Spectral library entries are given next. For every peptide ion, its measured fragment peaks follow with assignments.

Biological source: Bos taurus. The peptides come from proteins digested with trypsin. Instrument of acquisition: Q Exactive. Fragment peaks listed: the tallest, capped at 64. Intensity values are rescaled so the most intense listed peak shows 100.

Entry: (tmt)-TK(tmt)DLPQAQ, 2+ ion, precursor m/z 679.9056
101.071=5 (immonium Q)
102.055=4
110.072=12
115.087=5
133.043=6
147.076=18 (y1)
159.076=4
173.092=3
175.119=7
176.159=6
187.071=4
198.123=4
218.113=8 (y2)
226.118=20
230.170=32 (cleaved tag)
248.180=7
288.119=3
297.156=8 (PQA internal)
316.166=5
331.217=4 (b1)
351.684=6
366.262=7
376.275=13
394.673=3
401.753=10
402.255=100
426.198=3 (y4-NH3)
443.225=11 (y4)
447.313=33
457.232=5
458.797=29 (b4++)
485.327=4
494.694=7
503.265=7
507.323=14 (b5++)
515.837=7
546.382=9
556.312=4 (y5)
557.356=20
570.853=4
571.353=45 (b6++)
592.873=5
606.872=18 (b7++)
615.879=4
631.324=14
645.376=15
647.430=11
649.385=6
670.902=5 (prec-H2O++)
671.394=10 (prec-NH3++)
702.361=15
718.466=4
730.464=4
758.462=9
773.399=14
803.503=30 (b3)
874.447=6
888.588=4 (a4)
916.584=11 (b4)
983.569=4
1060.506=6
1141.696=4 (b6)
1200.678=12
1204.681=4
Conf.: near certain

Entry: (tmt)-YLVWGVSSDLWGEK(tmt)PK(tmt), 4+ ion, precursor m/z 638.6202
101.071=5
102.055=5 (immonium E)
110.072=10
120.081=30
132.081=17
136.076=35 (immonium Y)
157.061=8
157.098=6 (GV internal)
159.092=100 (immonium W)
170.060=6
175.120=6
175.156=5
187.087=12
187.108=6 (VS internal)
188.160=7
201.123=5
227.082=5
227.103=6
229.167=6
230.171=92 (cleaved tag)
237.168=5 (y2++)
244.108=10 (WG internal)
244.130=4 (GVS internal)
248.181=15
272.088=12 (SSD-H2O internal)
290.099=17 (SSD internal)
330.271=5
337.706=5
365.239=8 (a1)
376.276=29 (y1)
393.234=32 (b1)
415.797=19 (y3++)
424.746=6
473.330=69 (y2)
478.324=8 (a2)
480.321=13 (y4++)
490.315=5
505.321=5
506.319=64 (b2)
508.830=82 (y5++)
523.348=11
544.329=14 (GEK(tmt) internal)
561.354=4
577.395=9 (a3)
601.372=6
601.870=63 (y6++)
605.387=73 (b3)
658.413=25 (y7++)
715.926=15 (y8++)
719.431=19
730.408=8 (WGEK(tmt) internal)
759.442=21 (y9++)
791.467=20 (b4)
794.449=5 (y10-NH3++)
802.957=36 (y10++)
804.484=5
847.485=4
848.488=74 (b5)
859.527=9
881.001=8 (y12++)
947.557=14 (b6)
1016.657=8 (y5)
1045.603=9
1236.647=15 (b9)
Conf.: near certain